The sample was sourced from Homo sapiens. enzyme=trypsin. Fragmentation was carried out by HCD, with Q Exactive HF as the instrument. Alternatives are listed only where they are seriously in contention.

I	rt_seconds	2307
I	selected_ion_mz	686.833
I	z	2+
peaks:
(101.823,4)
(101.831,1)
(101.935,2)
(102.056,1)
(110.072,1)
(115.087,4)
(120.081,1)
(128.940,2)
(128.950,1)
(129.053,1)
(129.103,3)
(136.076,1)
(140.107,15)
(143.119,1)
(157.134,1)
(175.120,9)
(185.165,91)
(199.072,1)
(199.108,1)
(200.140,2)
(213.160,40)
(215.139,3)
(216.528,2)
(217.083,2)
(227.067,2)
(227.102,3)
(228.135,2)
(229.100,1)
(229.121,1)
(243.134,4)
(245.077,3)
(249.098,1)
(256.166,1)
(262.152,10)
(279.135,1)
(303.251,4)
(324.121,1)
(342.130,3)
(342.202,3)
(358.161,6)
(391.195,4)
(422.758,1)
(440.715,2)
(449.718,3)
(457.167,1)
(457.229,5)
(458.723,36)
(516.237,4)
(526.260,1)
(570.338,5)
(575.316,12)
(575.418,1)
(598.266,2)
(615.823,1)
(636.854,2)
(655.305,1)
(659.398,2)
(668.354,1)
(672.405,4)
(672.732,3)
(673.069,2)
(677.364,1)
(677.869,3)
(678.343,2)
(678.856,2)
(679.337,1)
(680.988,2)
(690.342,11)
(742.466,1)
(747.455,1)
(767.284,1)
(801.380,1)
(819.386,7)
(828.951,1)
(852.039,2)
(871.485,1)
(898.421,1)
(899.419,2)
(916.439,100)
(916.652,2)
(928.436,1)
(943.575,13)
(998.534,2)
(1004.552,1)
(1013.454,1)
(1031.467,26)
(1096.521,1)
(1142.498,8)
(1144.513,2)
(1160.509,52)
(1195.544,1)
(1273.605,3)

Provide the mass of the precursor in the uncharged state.
It is 1371.651 Da, since (m/z − 1.00728) × 2 gives that value.

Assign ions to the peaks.
175.120 [y1+ +R]; 262.152 [y2+ +S]; 391.195 [y3+ +E]; 575.316 [y4+ +K[Propionyl]]; 690.342 [y5+ +D]; 819.386 [y6+ +E]; 916.439 [y7+ +P]; 458.723 [y7++]; 1031.467 [y8+ +D]; 516.237 [y8++]; 1160.509 [y9+ +E]; 1273.605 [y10+ +I]; 213.160 [b2+ +VI]; 342.202 [b3+ +E]; 457.229 [b4+ +D]; 801.380 [y6-H2O+]; 898.421 [y7-H2O+]; 899.419 [y7-NH3+]; 449.718 [y7-H2O++]; 1013.454 [y8-H2O+]; 1142.498 [y9-H2O+]; 185.165 [a2+]; 199.072 [internal ES-H2O]; 199.108 [internal PE-CO]; 215.139 [internal IE-CO]; 217.083 [internal ES]; 227.067 [internal ED-H2O]; 227.102 [internal PE]; 243.134 [internal IE]; 245.077 [internal ED]; 324.121 [internal EDP-H2O]; 342.130 [internal EDP]; 358.161 [internal IED]; 102.056 [immonium E]

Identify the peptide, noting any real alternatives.
VIEDPEDK[Propionyl]ESR 90%

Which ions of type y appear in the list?
y1, y2, y3, y4, y5, y6, y7, y8, y9 and y10.